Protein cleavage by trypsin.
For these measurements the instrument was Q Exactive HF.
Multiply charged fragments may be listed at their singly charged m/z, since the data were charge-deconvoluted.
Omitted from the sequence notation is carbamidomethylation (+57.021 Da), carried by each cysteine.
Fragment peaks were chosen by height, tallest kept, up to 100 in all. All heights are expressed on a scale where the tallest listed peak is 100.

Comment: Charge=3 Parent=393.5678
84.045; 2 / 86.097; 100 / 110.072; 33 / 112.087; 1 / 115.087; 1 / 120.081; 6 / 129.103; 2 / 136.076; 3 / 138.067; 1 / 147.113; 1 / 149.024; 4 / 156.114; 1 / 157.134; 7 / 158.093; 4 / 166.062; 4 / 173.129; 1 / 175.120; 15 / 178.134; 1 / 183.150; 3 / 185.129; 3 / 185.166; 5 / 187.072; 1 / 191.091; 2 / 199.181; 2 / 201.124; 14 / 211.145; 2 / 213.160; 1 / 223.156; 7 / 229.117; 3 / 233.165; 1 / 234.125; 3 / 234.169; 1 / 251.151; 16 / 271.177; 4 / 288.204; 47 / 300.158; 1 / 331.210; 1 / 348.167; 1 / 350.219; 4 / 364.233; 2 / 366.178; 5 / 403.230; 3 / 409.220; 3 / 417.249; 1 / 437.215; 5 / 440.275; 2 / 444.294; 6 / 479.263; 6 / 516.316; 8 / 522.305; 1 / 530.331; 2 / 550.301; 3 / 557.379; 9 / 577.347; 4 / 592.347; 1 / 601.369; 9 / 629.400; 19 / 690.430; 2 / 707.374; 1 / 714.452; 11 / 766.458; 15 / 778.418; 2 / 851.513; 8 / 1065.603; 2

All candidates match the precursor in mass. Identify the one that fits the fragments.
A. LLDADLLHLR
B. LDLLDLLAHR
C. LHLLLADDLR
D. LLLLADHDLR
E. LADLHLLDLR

E - LADLHLLDLR.

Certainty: very strong, 99%
Peak assignments: 86.097 (L/I immonium), 110.072 (H immonium), 112.087 (R-NH3 immonium), 157.134 (a2), 158.093 (y1-NH3), 175.120 (y1), 185.129 (b2), 187.072 (AD internal), 201.124 (DL-CO internal), 223.156 (LH-CO internal), 229.117 (DL internal), 251.151 (LH internal), 271.177 (y2-NH3), 288.204 (y2), 300.158 (b3), 364.233 (LHL internal), 366.178 (DLH internal), 403.230 (y3), 437.215 (ADLH internal), 440.275 (y7++), 479.263 (DLHL internal), 516.316 (y4), 522.305 (a5), 550.301 (b5), 629.400 (y5), 766.458 (y6), 1065.603 (y9)